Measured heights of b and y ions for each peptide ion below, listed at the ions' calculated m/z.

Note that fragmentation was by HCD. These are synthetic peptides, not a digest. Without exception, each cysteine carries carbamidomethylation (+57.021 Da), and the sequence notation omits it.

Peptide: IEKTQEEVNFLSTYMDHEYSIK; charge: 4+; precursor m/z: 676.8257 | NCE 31
147.11;0.490 (y1)
243.13;0.220 (b2)
260.20;0.120 (y2)
347.23;0.070 (y3)
365.19;0.050 (b6^2)
429.71;0.250 (b7^2)
472.28;0.040 (b4)
510.29;0.120 (y4)
511.73;0.090 (y8^2)
536.27;0.130 (b9^2)
593.27;0.230 (y9^2)
600.34;0.050 (b5)
609.80;0.080 (b10^2)
616.29;0.150 (y15^3)
639.33;0.110 (y5)
643.79;0.240 (y10^2)
687.31;1.000 (y11^2)
729.38;0.110 (b6)
743.85;0.580 (y12^2)
776.39;0.180 (y6)
815.70;0.040 (b20^3)
817.38;0.310 (y13^2)
821.39;0.090 (y20^3)
841.92;0.050 (b14^2)
853.40;0.050 (b21^3)
858.42;0.390 (b7)
874.40;0.380 (y14^2)
891.42;0.230 (y7)
923.94;0.070 (y15^2)
957.49;0.170 (b8)
988.46;0.070 (y16^2)
1022.46;0.240 (y8)
1071.53;0.100 (b9)
1185.52;0.160 (y9)
1286.57;0.120 (y10)
1373.60;0.190 (y11)
1486.69;0.050 (y12)

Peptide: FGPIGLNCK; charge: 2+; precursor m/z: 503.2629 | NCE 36
147.11;0.030 (y1)
205.10;0.070 (b2)
302.15;0.040 (b3)
307.14;0.220 (y2)
401.22;0.170 (y7^2)
421.19;0.230 (y3)
534.27;0.100 (y4)
591.29;1.000 (y5)
704.38;0.360 (y6)
801.43;0.110 (y7)
858.45;0.140 (y8)

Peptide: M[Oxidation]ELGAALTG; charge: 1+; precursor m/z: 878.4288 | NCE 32
177.09;0.070 (y2)
277.09;0.660 (b2)
290.17;0.040 (y3)
390.17;1.000 (b3)
447.19;0.270 (b4)
489.27;0.030 (y6)
518.23;0.440 (b5)
589.27;0.560 (b6)
602.35;0.050 (y7)
702.35;0.140 (b7)
803.40;0.050 (b8)

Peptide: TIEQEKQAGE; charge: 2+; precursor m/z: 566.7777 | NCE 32
148.06;0.280 (y1)
205.08;0.410 (y2)
215.14;0.720 (b2)
276.12;0.050 (y3)
344.18;0.100 (b3)
404.18;0.110 (y4)
472.24;0.060 (b4)
532.27;0.360 (y5)
661.32;0.400 (y6)
789.37;0.230 (y7)
857.44;0.090 (b7)
918.42;1.000 (y8)
928.47;0.070 (b8)

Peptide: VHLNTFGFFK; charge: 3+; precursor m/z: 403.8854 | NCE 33
147.11;0.520 (y1)
221.13;0.100 (y3^2)
237.13;0.900 (b2)
283.16;0.020 (b5^2)
294.18;0.870 (y2)
323.17;0.010 (y5^2)
350.22;0.490 (b3)
441.25;0.150 (y3)
464.26;0.290 (b4)
498.27;1.000 (y4)
565.31;0.210 (b5)
645.34;0.110 (y5)

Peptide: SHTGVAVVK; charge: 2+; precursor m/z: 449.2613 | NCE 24
147.11;0.290 (y1)
225.10;0.940 (b2)
246.18;0.150 (y2)
326.15;0.150 (b3)
326.67;0.010 (b7^2)
405.75;0.280 (y8^2)
416.29;0.040 (y4)
482.24;0.040 (b5)
515.36;0.010 (y5)
553.27;0.100 (b6)
572.38;0.320 (y6)
652.34;0.250 (b7)
673.42;1.000 (y7)
751.41;0.110 (b8)

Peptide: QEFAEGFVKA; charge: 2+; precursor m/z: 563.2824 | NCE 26
218.15;0.960 (y2)
258.11;0.470 (b2)
317.22;0.250 (y3)
361.20;0.020 (y7^2)
405.18;0.190 (b3)
434.73;0.250 (y8^2)
464.29;0.080 (y4)
476.21;0.020 (b4)
518.76;0.120 (b9^2)
521.31;0.960 (y5)
605.26;0.020 (b5)
650.35;0.810 (y6)
662.28;0.020 (b6)
721.39;0.820 (y7)
809.35;0.060 (b7)
868.46;1.000 (y8)
908.41;0.050 (b8)
997.50;0.140 (y9)

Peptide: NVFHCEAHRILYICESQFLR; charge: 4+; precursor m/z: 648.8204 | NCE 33
175.12;0.300 (y1)
214.12;0.170 (b2)
288.20;0.150 (y2)
325.68;0.020 (y5^2)
361.19;0.030 (b3)
435.27;0.430 (y3)
459.90;0.040 (b11^3)
514.25;0.080 (b12^3)
526.76;0.020 (y8^2)
563.33;0.310 (y4)
576.26;0.220 (b9^2)
632.80;0.330 (b10^2)
650.36;0.820 (y5)
689.35;0.730 (b11^2)
721.38;0.060 (y11^2)
744.70;0.090 (y17^3)
770.88;1.000 (b12^2)
779.40;0.560 (y6)
827.42;0.320 (b13^2)
903.48;0.030 (y14^2)
907.43;0.070 (b14^2)
939.44;0.530 (y7)
968.00;0.030 (y15^2)
971.96;0.080 (b15^2)
1048.01;0.110 (y16^2)
1052.52;0.030 (y8)

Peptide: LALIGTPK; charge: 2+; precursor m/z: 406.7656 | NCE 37
147.11;0.110 (y1)
185.13;0.350 (b2)
244.17;1.000 (y2)
298.21;0.040 (b3)
345.21;0.060 (y3)
402.23;0.090 (y4)
515.32;0.130 (y5)
628.40;0.070 (y6)
699.44;0.060 (y7)

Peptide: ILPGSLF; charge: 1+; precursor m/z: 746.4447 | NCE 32
166.09;0.030 (y1)
227.18;0.040 (b2)
279.17;0.050 (y2)
423.22;0.020 (y4)
468.28;0.050 (b5)
520.28;1.000 (y5)
581.37;0.030 (b6)
633.36;0.050 (y6)

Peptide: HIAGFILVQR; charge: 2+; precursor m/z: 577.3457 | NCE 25
175.12;0.020 (y1)
251.15;0.570 (b2)
303.18;0.010 (y2)
322.19;0.060 (b3)
379.21;0.020 (b4)
402.25;0.010 (y3)
515.33;0.030 (y4)
526.28;0.020 (b5)
628.41;0.040 (y5)
639.36;0.020 (b6)
752.45;0.010 (b7)
775.48;0.040 (y6)
832.50;0.150 (y7)
851.51;0.010 (b8)
903.54;1.000 (y8)
1016.63;0.140 (y9)